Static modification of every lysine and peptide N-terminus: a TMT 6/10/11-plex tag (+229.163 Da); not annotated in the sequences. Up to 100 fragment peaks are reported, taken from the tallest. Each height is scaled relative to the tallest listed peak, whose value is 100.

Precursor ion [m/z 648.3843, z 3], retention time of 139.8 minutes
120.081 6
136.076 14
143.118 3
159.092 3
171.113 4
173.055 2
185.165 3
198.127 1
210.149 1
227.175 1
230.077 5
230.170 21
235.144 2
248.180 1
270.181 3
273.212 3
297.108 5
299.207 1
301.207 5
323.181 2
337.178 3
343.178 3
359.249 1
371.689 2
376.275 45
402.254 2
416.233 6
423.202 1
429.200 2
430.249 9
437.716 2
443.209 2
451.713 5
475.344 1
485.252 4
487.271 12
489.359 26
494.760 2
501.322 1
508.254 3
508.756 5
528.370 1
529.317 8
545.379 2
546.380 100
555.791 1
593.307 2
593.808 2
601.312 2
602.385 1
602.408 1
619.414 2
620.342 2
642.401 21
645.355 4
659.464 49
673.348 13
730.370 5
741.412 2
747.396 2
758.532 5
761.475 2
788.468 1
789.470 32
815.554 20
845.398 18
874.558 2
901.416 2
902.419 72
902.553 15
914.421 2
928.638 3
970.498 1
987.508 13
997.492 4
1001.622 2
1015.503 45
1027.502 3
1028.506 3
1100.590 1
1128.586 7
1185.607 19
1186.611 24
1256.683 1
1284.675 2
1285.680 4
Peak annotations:
ion	m/z
y1	376.275
y2	489.359
y3	546.380
y4	659.464
y5	758.532
y6	815.554
y7	928.638
b1	301.207
b2	430.249
b3	487.271
b4	673.348
b5	730.370
b6	845.398
b7	902.419
b8	1015.503
b9	1128.586
b10	1185.607
b11	1284.675
y1-NH3	359.249
y3-H2O	528.370
b8-H2O	997.492
a1	273.212
a2	402.254
a4	645.355
a8	987.508
a9	1100.590
a11	1256.683
int. GL-CO	143.118
int. GL	171.113
int. GD	173.055
int. LL	227.175
int. GDG	230.077
int. LGV	270.181
imm(W)	159.092
tag ion	230.170
b10 isotope	1186.611
b11 isotope	1285.680
Interpretation: AEGWGDGLLGVIGLK, 99%
Modifications: only the fixed ones | Calculated mass: 1942.1293 Da | Matched intensity: 74% | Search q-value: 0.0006 | Organism: Drosophila melanogaster | Residues whose order the peaks leave open: none

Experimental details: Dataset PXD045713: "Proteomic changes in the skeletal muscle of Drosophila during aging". The sample comes from Drosophila melanogaster. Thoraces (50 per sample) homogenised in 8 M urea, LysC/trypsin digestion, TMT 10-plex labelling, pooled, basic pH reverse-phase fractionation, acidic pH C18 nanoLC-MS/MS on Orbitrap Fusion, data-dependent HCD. Enzyme: trypsin. Acquired on Orbitrap Fusion with HCD.